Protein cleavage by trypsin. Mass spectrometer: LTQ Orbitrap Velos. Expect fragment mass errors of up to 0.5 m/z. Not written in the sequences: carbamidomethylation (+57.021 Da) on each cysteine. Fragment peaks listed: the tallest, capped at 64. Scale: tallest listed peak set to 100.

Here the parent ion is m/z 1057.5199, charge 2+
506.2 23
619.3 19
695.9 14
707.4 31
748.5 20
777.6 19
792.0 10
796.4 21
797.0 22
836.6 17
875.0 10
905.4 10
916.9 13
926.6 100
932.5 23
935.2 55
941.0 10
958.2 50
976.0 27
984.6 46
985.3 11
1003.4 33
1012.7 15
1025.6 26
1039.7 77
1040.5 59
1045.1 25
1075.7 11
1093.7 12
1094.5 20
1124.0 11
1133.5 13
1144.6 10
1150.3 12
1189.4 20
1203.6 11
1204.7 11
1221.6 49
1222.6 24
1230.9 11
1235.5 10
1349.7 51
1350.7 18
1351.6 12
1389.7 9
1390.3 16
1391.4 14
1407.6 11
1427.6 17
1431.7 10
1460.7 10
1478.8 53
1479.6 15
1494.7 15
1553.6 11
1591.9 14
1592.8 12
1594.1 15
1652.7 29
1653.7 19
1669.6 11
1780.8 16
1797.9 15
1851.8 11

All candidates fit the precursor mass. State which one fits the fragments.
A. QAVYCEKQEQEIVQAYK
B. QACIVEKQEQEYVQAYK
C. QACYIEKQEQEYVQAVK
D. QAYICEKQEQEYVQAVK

The answer is C, QACYIEKQEQEYVQAVK. How many b and y ions does each candidate match? 4 for A, 3 for B, 15 for C and 13 for D.

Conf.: firm
Peaks accounted for:
707.4,y6+
836.6,y7+
1093.7,y9+
1221.6,y10+
1349.7,y11+
1478.8,y12+
1591.9,y13+
796.4,y13++
958.2,y15++
1150.3,b9+
1407.6,b11+
1669.6,b13+
1797.9,b14+
935.2,b15++
1203.6,y10-H2O+
1204.7,y10-NH3+
1460.7,y12-H2O+
506.2,b4-NH3+
619.3,b5-NH3+
748.5,b6-NH3+
1003.4,b8-H2O+
1133.5,b9-NH3+
1389.7,b11-H2O+
1553.6,b12-NH3+
1652.7,b13-NH3+
1780.8,b14-NH3+
1851.8,b15-NH3+
984.6,b16++ or y16-H2O++
1222.6,y10+ M+1
1350.7,y11+ M+1
1479.6,y12+ M+1
1592.8,y13+ M+1
1653.7,b13-NH3+ M+1